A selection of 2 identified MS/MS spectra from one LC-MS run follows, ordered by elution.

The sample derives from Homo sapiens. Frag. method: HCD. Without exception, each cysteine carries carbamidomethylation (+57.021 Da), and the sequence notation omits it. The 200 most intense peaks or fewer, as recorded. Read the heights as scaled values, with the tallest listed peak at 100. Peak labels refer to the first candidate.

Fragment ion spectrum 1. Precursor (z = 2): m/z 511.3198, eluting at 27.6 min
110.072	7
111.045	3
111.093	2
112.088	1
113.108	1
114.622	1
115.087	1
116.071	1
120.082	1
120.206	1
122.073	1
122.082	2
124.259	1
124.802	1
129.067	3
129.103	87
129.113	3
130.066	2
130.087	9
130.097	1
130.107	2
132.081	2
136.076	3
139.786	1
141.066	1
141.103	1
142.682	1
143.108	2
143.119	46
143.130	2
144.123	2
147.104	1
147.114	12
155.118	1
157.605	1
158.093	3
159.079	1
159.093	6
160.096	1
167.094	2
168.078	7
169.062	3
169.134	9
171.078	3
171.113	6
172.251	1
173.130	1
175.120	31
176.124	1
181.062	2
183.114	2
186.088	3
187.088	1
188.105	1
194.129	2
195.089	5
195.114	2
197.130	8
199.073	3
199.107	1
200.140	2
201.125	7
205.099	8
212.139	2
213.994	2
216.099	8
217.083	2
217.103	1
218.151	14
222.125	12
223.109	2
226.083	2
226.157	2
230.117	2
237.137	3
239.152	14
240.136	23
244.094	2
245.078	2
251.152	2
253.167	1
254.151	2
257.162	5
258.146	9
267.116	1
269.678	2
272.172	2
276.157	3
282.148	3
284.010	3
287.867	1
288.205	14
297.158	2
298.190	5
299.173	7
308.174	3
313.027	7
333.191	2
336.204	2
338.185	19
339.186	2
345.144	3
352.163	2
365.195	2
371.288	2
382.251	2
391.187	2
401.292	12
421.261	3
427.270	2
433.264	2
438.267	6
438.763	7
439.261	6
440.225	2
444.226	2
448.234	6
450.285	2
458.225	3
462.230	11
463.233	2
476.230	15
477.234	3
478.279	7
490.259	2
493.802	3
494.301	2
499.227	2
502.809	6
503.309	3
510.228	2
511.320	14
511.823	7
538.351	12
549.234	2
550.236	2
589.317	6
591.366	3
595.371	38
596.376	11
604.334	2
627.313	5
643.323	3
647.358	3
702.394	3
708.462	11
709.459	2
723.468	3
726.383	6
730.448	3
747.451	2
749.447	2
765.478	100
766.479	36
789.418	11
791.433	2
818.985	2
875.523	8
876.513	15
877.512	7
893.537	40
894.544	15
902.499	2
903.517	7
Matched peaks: H immonium = 110.07, R-17 immonium = 112.09, R immonium = 129.11, int(GI-28) = 143.12, int(GI-28) 13C = 144.12, y1-17 = 158.09, int(GH-28) = 167.09, int(GI) = 171.11, y1 = 175.12, y1 13C = 176.12, int(QG) = 186.09, int(GH) = 195.09, b2-18 = 239.15, b2-17 = 240.14, int(HL) = 251.15, b2 = 257.16, y4(2+) = 269.68, y2 = 288.21, b3-17 = 297.16, y5(2+) = 298.19, int(QGI) = 299.17, int(IGH) = 308.17, int(GIGH) = 365.20, y3 = 401.29, int(IGHL) = 421.26, b4 = 427.27, y8-17(2+) = 438.76, y8-17(2+) 13C = 439.26, prec-17(2+) = 502.81, prec-17(2+) 13C = 503.31, prec(2+) = 511.32, prec(2+) 13C = 511.82, y4 = 538.35, y5 = 595.37, y5 13C = 596.38, y6 = 708.46, y6 13C = 709.46, y7 = 765.48, y7 13C = 766.48, y8-17 = 876.51, y8-17 13C = 877.51, y8 = 893.54, y8 13C = 894.54
Sequence: KQGIGHLLR, firm
Modified residues: none | Calculated mass: 1020.6192 Da | Cleavages seen: 8 of 8 | Measured neutral mass: 1020.625 Da | Order taken from the database: none

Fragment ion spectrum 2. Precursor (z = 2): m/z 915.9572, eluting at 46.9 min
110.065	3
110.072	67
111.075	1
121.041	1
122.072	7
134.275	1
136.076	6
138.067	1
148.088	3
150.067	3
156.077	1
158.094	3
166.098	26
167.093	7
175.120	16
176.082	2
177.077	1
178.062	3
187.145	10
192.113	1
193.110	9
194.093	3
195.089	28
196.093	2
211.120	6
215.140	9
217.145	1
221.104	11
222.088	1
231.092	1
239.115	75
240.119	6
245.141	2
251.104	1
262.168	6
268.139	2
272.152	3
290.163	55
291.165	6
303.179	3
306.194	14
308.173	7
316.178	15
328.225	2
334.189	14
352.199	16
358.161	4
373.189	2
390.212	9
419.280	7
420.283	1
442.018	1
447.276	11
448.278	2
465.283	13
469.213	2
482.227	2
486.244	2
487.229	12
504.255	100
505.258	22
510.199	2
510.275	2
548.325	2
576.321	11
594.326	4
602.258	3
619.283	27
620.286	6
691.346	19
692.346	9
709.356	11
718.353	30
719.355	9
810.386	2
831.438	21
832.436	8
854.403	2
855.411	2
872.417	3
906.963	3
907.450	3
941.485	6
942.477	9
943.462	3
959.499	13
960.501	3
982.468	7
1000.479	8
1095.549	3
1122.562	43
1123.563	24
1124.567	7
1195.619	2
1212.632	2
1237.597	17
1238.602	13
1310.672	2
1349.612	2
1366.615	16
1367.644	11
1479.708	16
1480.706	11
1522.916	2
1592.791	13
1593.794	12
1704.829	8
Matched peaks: H immonium = 110.07, H immonium 13C = 111.08, Y immonium = 136.08, y1-17 = 158.09, y1 = 175.12, int(TL-28) = 187.15, a2 = 211.12, int(TL) = 215.14, b2-18 = 221.10, b2 = 239.12, b2 13C = 240.12, y2 = 303.18, int(TLL) = 328.23, b3-18 = 334.19, b3 = 352.20, int(LED) = 358.16, y3-17 = 373.19, y3 = 390.21, b4-18 = 447.28, b4-18 13C = 448.28, b4 = 465.28, y4-18 = 486.24, y4-17 = 487.23, y4 = 504.26, y4 13C = 505.26, b5-18 = 576.32, b5 = 594.33, y5-17 = 602.26, y5 = 619.28, y5 13C = 620.29, b6-18 = 691.35, b6-18 13C = 692.35, b6 = 709.36, y6 = 718.35, y6 13C = 719.36, y7 = 831.44, y7 13C = 832.44, b7-18 = 854.40, b7 = 872.42, prec-17(2+) = 907.45, y8-18 = 941.49, y8-17 = 942.48, y8 = 959.50, y8 13C = 960.50, b8-18 = 982.47, b8 = 1000.48, b9-18 = 1095.55, y9 = 1122.56, y9 13C = 1123.56, y9 13C2 = 1124.57, b10 = 1212.63, y10 = 1237.60, y10 13C = 1238.60, y11-17 = 1349.61, y12 = 1479.71, y12 13C = 1480.71, y13 = 1592.79, y13 13C = 1593.79
Sequence: HTLLEDYQIVDNSQR, firm
Modified residues: none | Calculated mass: 1829.8908 Da | Cleavages seen: 13 of 14 | Measured neutral mass: 1829.900 Da | Order taken from the database: H1-T2